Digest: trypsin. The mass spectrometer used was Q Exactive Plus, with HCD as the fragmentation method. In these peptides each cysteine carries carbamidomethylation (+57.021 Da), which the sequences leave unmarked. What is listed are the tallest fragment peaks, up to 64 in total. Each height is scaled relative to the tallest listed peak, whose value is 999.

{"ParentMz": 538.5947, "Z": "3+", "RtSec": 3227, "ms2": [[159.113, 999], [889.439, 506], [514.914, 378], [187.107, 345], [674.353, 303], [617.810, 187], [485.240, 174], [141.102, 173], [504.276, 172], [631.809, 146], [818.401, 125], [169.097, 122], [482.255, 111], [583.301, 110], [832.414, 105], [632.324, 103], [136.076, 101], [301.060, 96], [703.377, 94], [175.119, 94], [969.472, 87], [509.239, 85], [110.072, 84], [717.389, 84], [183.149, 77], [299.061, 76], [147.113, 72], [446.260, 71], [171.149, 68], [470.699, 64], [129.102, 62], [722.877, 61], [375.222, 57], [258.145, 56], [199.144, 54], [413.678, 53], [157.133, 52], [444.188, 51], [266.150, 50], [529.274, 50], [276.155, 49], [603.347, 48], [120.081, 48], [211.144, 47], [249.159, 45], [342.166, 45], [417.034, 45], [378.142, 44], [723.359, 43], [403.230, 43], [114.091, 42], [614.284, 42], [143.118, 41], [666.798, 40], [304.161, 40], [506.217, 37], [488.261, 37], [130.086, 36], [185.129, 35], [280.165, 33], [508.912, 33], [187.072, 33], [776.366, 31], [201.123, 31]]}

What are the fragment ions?
514.914	y13^3
674.353	y12-H3PO4^2
617.810	y11-H3PO4^2
485.240	y8^2
141.102	a2
504.276	y4
169.097	b2
583.301	y10^2
832.414	y7
175.119	y1
969.472	y8
110.072	H immonium
717.389	y6
722.877	y13-H3PO4^2
603.347	y5
378.142	int. PLS(+79.97)
403.230	y3
666.798	y11^2
304.161	y2
506.217	b9^2

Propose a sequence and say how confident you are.
1. APLS(+79.97)PVHDNVTVER (confidence 0.99)